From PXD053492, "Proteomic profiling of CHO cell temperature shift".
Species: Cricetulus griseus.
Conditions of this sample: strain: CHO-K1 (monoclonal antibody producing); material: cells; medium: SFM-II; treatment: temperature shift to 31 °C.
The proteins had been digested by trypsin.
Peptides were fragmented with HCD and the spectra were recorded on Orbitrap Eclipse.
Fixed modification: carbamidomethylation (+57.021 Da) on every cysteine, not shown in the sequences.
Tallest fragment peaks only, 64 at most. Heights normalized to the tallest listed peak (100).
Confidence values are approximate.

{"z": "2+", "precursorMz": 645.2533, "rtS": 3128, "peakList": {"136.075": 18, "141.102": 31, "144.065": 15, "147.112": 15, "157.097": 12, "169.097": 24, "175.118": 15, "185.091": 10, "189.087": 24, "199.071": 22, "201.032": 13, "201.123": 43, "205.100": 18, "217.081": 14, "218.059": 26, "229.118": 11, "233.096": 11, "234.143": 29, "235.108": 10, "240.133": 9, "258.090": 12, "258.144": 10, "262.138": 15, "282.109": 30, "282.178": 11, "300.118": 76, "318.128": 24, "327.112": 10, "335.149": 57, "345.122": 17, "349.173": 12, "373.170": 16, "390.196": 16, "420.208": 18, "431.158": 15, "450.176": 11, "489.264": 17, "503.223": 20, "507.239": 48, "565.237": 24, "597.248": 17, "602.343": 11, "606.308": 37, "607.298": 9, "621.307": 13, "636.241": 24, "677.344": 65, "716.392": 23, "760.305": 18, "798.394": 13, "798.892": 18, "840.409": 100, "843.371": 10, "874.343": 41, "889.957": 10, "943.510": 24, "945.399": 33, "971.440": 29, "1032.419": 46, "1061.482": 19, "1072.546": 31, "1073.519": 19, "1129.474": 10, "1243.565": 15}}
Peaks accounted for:
ion	m/z
y1 +R	175.118
y2 +C	335.149
y3 +D	450.176
y4 +F	597.248
y5 +Y	760.305
y6 +N	874.343
y7 +A	945.399
y8 +S	1032.419
y9 +P	1129.474
y9(2+)	565.237
b2 +CP	258.090
b3 +S	345.122
y2-NH3	318.128
b3-H2O	327.112
prec-H2O(2+)	636.241
Imm-Y	136.075
Proposed sequence: CPSANYFDCR (0.99)
Calculated monoisotopic mass: 1288.4965 Da; Precursor error: -3.4 ppm; Explained intensity: 26%; Backbone bonds with an ion: 9 of 9; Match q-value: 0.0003; Organism: Cricetulus griseus; Precursor neutral mass: 1288.492 Da; Termini: one end was not made by the enzyme